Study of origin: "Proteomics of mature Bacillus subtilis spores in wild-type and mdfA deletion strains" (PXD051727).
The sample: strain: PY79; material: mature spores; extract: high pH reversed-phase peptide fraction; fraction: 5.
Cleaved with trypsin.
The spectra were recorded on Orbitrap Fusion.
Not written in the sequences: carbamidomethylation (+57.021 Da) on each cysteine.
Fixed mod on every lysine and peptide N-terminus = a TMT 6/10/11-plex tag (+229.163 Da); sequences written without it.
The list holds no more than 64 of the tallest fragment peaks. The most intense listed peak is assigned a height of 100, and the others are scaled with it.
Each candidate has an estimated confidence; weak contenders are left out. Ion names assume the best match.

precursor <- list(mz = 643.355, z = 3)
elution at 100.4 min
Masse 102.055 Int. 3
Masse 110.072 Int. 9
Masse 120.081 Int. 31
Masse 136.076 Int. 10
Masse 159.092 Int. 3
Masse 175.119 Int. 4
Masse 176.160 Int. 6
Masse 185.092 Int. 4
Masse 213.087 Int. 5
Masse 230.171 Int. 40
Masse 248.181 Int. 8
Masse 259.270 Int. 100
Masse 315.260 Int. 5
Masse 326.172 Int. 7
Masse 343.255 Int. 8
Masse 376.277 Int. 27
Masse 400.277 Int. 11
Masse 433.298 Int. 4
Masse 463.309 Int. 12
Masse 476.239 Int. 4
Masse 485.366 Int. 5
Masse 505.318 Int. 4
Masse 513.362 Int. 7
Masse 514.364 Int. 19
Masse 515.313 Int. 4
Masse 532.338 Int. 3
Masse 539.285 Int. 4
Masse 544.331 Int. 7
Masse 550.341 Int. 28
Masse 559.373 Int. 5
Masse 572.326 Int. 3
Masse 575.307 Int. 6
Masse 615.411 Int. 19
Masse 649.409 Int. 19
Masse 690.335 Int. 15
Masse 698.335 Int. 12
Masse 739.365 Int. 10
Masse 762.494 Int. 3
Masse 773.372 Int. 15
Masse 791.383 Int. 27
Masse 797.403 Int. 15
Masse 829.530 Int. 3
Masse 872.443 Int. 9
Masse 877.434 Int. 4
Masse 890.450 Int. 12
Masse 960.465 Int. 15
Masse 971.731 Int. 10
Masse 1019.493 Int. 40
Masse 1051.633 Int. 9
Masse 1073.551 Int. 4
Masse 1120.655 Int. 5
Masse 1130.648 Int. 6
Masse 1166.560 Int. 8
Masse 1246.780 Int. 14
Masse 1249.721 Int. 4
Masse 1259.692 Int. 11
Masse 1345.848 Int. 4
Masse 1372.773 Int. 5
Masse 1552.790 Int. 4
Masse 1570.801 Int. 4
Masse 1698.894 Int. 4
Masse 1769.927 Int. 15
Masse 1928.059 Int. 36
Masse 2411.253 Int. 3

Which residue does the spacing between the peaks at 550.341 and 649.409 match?
The residue mass of valine (V) is 99.068, which matches the gap of 99.068.

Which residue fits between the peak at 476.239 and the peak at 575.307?
The step is 99.068; valine (V) has residue mass 99.068 and matches it.

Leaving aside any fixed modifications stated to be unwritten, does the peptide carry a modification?
The answer is no.

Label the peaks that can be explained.
y_1 +K at 376.277, y_2 +S at 463.309, y_3 +S at 550.341, y_4 +V at 649.409, y_5 +L at 762.494, b_2 +DM at 476.239, b_3 +V at 575.307, b_4 +D at 690.335, b_5 +T at 791.383, b_6 +V at 890.450, b_7 +E at 1019.493, b_8 +F at 1166.560, b_12 at 1552.790, y_8-NH3 at 1120.655, b_5-H2O at 773.372, b_6-H2O at 872.443, precursor at 1928.059, immonium E at 102.055, immonium F at 120.081, intact tag at 230.171

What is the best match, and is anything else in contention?
DMVDTVEFLVSSK (prob. 0.99)